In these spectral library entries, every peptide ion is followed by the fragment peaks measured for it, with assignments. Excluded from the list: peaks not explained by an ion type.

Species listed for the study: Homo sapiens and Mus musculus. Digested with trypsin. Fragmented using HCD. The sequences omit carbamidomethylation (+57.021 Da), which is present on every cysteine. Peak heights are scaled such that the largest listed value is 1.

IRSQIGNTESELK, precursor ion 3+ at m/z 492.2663
129.102; 0.28 <y1-18>,
130.086; 0.24 <y1-17>,
147.113; 0.24 <y1>,
172.071; 0.05 <internal-GN>,
243.145; 0.07 <b4^2>,
253.166; 0.08 <b2-17>,
260.196; 0.24 <y2>,
457.291; 0.12 <a4>,
476.272; 0.28 <y4>,
485.282; 1.00 <b4>,
587.301; 0.06 <y5-18>,
598.366; 0.20 <b5>,
605.313; 0.21 <y5>,
655.388; 0.24 <b6>,
706.361; 0.23 <y6>,
769.429; 0.21 <b7>,
802.394; 0.07 <y7-18>,
820.402; 0.17 <y7>,
859.416; 0.12 <y8-18>,
860.400; 0.21 <y8-17>,
877.427; 0.26 <y8>
Confidence in the match: secure, 99%

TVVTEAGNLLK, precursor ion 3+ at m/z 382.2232
129.102; 0.14 <y1-18>,
130.086; 0.11 <y1-17>,
147.113; 0.22 <y1>,
172.071; 0.10 <internal-GN>,
173.128; 1.00 <a2>,
183.113; 0.09 <b2-18>,
201.123; 0.45 <b2>,
243.109; 0.04 <internal-AGN>,
260.197; 0.17 <y2>,
285.156; 0.10 <internal-GNL>,
300.192; 0.10 <b3>,
373.281; 0.06 <y3>,
401.241; 0.05 <b4>,
487.324; 0.05 <y4>,
512.272; 0.06 <b5-18>,
527.320; 0.04 <y5-17>,
544.345; 0.23 <y5>,
615.380; 0.12 <y6>,
845.468; 0.03 <y8>
Confidence in the match: secure, 99%

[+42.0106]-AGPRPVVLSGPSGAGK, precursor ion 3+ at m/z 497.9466
129.102; 0.25 <y1-18>,
130.086; 0.10 <y1-17>,
147.113; 0.14 <y1>,
173.129; 0.08 <internal-LS-28>,
183.112; 0.12 <internal-LS-18>,
197.128; 0.07 <internal-PV>,
201.124; 0.08 <internal-LS>,
204.134; 0.10 <y2>,
258.642; 0.15 <y6^2>,
332.193; 0.09 <y4>,
419.226; 0.11 <y5>,
424.227; 0.07 <b4>,
516.279; 0.27 <y6>,
573.299; 0.30 <y7>,
592.357; 0.10 <a6>,
620.352; 0.53 <b6>,
660.329; 0.60 <y8>,
691.425; 0.25 <a7>,
719.420; 1.00 <b7>,
755.403; 0.06 <y9-18>,
773.414; 0.13 <y9>,
804.507; 0.08 <a8>,
832.507; 0.13 <b8>
Confidence in the match: secure, 99%